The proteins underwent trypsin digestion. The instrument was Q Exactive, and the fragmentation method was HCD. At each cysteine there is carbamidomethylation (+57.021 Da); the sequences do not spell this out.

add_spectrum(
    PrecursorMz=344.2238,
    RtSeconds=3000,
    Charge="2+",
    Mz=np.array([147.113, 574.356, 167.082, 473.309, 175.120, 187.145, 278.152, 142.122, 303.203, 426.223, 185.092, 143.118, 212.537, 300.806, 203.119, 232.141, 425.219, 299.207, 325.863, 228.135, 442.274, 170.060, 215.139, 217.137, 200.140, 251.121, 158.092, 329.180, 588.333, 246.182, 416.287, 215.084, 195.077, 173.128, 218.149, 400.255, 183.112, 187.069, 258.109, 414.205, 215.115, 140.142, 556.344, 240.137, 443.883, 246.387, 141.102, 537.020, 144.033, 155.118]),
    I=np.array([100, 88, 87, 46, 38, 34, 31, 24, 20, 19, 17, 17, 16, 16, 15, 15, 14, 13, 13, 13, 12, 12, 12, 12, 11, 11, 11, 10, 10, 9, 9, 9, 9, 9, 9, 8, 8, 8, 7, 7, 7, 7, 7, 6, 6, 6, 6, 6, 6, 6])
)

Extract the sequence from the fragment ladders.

For precursor m/z 344.2238 and charge 2+: neutral mass 686.433 Da.

From a start of water plus a proton (19.018), the y ions read from the C-terminal end:
y1 147.113: +128.095 = K
y2 246.182: +99.069 = V
y3 303.203: +57.021 = G
y4 416.287: +113.084 = L/I
y5 473.309: +57.022 = G
y6 574.356: +101.047 = T
Taking the last y ion from MH+ leaves 113.08 = L/I

Peptide match ITGLGVK; calc. mass 686.433 Da. The mass differences alone cannot distinguish L from I.

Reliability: confident, 99%
Labelled peaks:
147.113	y1
187.145	a2
215.139	b2
228.135	int(GLG)
246.182	y2
303.203	y3
329.180	int(TGLG)
416.287	y4
473.309	y5
556.344	y6-H2O
574.356	y6